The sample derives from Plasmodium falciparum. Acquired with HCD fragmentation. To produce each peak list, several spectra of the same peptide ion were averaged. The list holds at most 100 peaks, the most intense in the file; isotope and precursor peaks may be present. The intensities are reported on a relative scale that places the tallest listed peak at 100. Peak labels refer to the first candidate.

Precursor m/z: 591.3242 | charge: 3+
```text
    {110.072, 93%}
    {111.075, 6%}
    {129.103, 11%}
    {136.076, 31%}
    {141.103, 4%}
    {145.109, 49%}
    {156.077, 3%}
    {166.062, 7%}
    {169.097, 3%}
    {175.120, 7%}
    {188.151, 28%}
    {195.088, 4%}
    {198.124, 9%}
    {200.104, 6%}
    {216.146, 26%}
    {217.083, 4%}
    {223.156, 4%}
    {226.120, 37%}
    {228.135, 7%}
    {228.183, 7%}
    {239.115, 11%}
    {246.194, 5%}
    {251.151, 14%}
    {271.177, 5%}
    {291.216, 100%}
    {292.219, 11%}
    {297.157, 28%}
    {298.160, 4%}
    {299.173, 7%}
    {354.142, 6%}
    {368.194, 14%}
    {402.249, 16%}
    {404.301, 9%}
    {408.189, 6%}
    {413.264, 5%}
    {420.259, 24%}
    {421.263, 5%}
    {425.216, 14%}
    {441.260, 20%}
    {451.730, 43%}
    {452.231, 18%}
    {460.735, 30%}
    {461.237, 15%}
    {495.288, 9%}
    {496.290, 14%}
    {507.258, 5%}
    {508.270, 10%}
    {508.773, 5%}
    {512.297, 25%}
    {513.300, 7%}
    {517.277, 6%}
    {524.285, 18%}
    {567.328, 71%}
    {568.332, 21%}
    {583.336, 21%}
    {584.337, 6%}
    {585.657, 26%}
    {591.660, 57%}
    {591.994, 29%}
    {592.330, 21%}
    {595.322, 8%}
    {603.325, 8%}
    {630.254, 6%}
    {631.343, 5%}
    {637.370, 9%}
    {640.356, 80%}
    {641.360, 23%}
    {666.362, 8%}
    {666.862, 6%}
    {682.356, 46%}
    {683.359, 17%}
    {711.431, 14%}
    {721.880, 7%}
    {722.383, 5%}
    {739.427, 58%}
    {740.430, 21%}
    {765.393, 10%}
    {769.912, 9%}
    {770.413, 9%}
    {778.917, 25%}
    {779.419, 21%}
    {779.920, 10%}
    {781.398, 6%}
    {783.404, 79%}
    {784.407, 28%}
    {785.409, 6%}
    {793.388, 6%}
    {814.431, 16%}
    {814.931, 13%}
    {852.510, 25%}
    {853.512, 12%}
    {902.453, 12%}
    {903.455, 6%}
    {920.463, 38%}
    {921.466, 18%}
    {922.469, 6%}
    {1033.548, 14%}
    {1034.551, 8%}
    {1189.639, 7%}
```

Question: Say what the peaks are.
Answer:
291.216	y1
420.259	y2
567.328	y3
682.356	y4
783.404	y5
920.463	y6
460.735	y6++
1033.548	y7
517.277	y7++
1189.639	y9
595.322	y9++
666.362	y11++
778.917	y13++
216.146	b1
441.260	b3
512.297	b4
583.336	b5
640.356	b6
739.427	b7
852.510	b8
495.288	b9++
603.325	b11++
402.249	y2-H2O
765.393	y5-H2O
902.453	y6-H2O
451.730	y6-H2O++
508.270	y7-H2O++
721.880	y12-NH3++
769.912	y13-H2O++
188.151	a1
413.264	a3
711.431	a7
198.124	int(PQ-CO)
200.104	int(QA)
217.083	int(TD)
223.156	int(IH-CO)
226.120	int(PQ)
228.135	int(AGV)
239.115	int(HT)
251.151	int(IH)
297.157	int(PQA)
299.173	int(AAGV)
354.142	int(HTD)
368.194	int(PQAA)
425.216	int(PQAAG)
524.285	int(PQAAGV)
110.072	immonium H
145.109	whole tag
111.075	immonium H 13C
292.219	y1 13C
298.160	int(PQA) 13C
421.263	y2 13C
452.231	y6-H2O++ 13C
461.237	y6++ 13C
508.773	y7-H2O++ 13C
513.300	b4 13C
568.332	y3 13C
584.337	b5 13C
641.360	b6 13C
666.862	y11++ 13C
683.359	y4 13C
722.383	y12-NH3++ 13C
740.430	b7 13C
770.413	y13-H2O++ 13C
779.419	y13++ 13C
779.920	y13++ 13C2
784.407	y5 13C
785.409	y5 13C2
853.512	b8 13C
903.455	y6-H2O 13C
921.466	y6 13C
922.469	y6 13C2
1034.551	y7 13C

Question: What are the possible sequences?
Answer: {"[iTRAQ4plex]-APQAAGVIHTDFEK[iTRAQ4plex]": "99%"}

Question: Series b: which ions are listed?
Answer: b1, b3, b4, b5, b6, b7, b8, b9 and b11.